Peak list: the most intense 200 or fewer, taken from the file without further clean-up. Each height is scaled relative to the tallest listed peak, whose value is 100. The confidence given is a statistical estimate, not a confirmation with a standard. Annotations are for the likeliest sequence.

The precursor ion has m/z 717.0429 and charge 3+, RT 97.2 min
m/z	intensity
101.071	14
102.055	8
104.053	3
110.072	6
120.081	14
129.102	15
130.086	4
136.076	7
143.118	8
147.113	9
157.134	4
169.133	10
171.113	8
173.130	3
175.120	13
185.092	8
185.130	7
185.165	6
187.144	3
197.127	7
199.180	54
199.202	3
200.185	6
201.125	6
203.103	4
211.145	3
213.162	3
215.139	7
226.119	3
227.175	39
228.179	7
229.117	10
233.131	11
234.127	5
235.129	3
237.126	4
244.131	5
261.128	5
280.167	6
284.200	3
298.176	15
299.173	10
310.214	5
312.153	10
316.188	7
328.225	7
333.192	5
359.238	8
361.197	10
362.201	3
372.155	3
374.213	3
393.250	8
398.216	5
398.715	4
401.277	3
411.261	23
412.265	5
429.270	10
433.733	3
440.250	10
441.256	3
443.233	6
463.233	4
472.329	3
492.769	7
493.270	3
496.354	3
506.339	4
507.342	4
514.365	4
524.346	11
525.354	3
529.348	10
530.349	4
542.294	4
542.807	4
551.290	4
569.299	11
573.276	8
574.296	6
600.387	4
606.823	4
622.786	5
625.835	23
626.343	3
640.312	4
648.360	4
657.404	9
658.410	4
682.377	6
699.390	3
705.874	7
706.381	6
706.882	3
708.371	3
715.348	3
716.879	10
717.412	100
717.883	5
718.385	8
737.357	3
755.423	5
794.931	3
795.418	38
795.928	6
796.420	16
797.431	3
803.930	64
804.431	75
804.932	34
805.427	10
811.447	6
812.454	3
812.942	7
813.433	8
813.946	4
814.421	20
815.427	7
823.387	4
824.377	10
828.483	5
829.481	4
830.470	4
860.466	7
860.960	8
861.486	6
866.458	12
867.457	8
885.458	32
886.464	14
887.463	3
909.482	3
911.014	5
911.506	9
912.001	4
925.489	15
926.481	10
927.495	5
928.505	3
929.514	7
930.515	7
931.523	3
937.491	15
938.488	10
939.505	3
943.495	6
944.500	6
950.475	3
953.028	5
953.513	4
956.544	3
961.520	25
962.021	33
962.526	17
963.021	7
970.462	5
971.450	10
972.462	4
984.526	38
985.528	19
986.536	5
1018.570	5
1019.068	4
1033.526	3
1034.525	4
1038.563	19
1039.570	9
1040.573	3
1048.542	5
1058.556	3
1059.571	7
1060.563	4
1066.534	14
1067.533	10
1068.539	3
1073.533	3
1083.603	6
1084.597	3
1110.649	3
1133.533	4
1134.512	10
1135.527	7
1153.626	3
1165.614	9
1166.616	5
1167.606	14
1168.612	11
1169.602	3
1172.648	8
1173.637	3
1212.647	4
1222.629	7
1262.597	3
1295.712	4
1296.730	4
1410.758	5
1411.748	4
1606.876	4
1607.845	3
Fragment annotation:
- 147.113: y1 +K
- 333.192: y2 +W
- 795.418: y6
- 398.216: y6++
- 866.458: y7 +A
- 433.733: y7++
- 937.491: y8 +A
- 1066.534: y9 +E
- 1165.614: y10 +V
- 715.348: b7
- 814.421: b8 +V
- 885.458: b9 +A
- 443.233: b9++
- 984.526: b10 +V
- 492.769: b10++
- 1083.603: b11 +V
- 542.294: b11++
- 1212.647: b12 +E
- 606.823: b12++
- 129.102: y1-H2O
- 130.086: y1-NH3
- 574.296: y10-H2O++
- 939.505: y17-H2O++
- 226.119: a3
- 463.233: int. PEHV
- 101.071: Imm-Q
- 102.055: Imm-E
- 110.072: Imm-H
- 398.715: y6++ isotope
- 493.270: b10++ isotope
- 796.420: y6 isotope
- 815.427: b8 isotope
- 867.457: y7 isotope
- 886.464: b9 isotope
- 887.463: b9 2nd isotope
- 938.488: y8 isotope
- 985.528: b10 isotope
- 986.536: b10 2nd isotope
- 1067.533: y9 isotope
- 1068.539: y9 2nd isotope
- 1084.597: b11 isotope
- 1166.616: y10 isotope
Leading candidate: [Gln->pyro-Glu]-QAAPHLNVAVVEAAPEHVWK (0.90)
Calculated mass: 2148.1116 Da
Bonds covered: 10 of 19
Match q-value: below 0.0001

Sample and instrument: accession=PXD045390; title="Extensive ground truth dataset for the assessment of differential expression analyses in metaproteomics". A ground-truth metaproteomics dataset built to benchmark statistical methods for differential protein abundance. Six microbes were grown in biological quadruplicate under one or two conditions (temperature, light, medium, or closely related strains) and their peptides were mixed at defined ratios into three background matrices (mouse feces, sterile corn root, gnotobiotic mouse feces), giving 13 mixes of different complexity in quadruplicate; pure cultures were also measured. Proteins were digested with trypsin. Spectra were acquired by HCD fragmentation; the instrument was Orbitrap Exploris 480.